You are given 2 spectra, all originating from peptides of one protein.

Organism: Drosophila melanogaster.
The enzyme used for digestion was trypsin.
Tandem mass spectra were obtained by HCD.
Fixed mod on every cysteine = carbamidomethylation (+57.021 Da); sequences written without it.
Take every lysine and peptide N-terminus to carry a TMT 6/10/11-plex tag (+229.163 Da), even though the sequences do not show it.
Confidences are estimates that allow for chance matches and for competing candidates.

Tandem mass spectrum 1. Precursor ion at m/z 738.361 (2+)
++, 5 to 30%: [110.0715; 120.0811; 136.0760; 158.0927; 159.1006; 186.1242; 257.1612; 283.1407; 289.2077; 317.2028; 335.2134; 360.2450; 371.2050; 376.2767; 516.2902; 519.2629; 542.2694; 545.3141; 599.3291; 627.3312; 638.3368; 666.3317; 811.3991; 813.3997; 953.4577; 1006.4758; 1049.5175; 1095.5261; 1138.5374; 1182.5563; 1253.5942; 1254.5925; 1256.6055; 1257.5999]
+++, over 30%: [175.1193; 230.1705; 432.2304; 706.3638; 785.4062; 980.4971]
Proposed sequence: SN[+0.9840]SFFM[+15.9949]GANVR
How sure: firm
Peaks accounted for:
120.0811: F immonium
158.0927: y1-NH3
175.1193: y1
230.1705: cleaved tag
257.1612: y2-NH3
289.2077: a1
317.2028: b1
371.2050: y3-NH3
432.2304: b2
516.2902: y5
519.2629: b3
599.3291: y6-CH4SO
638.3368: a4
666.3317: b4
706.3638: precursor-CH4SO^2
785.4062: a5
813.3997: b5
953.4577: b7-CH4SO
980.4971: y9-CH4SO
1095.5261: y10-CH4SO
1138.5374: b9-CH4SO

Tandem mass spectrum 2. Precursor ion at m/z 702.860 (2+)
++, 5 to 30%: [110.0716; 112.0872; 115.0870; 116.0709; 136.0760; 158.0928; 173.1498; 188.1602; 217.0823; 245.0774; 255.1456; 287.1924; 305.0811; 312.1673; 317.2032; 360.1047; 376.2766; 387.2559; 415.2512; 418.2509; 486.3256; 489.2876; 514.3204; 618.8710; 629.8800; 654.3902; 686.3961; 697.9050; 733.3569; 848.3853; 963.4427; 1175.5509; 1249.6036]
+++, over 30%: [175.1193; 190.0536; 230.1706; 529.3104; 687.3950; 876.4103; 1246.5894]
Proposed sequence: GQVCSDSIGPR
How sure: firm
Peaks accounted for:
112.0872: R-NH3 immonium
158.0928: y1-NH3
175.1193: y1
230.1706: cleaved tag
255.1456: y2-NH3
287.1924: b1
312.1673: y3-NH3
387.2559: a2
415.2512: b2
486.3256: a3
514.3204: b3
529.3104: y5
876.4103: b6
963.4427: b7

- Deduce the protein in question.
  GM14349p (anon-WO0153538.36, Q9VAC1).

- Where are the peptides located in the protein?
  SNSFFMGANVR (116-126), GQVCSDSIGPR (359-369).

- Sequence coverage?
  The coverage comes to 22 of 477 residues, or 5%.